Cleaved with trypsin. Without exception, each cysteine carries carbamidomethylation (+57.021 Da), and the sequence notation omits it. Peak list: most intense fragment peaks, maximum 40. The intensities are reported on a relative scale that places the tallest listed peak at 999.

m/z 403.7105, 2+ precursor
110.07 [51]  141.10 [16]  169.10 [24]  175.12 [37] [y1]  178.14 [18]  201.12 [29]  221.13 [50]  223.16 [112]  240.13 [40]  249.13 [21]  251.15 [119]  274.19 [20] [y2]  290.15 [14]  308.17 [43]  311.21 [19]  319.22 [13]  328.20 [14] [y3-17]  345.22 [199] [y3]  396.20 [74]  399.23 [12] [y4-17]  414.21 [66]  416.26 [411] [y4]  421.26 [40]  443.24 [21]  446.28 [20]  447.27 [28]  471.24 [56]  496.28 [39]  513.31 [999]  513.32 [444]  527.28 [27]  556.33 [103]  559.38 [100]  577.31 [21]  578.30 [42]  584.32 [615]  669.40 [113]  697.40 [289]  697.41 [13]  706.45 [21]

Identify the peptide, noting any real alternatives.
{"EFNAAVR": "90%"}

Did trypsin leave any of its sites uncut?
No missed cleavages.

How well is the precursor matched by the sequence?
m/z (calc) = 403.7114; error = -2.2 ppm.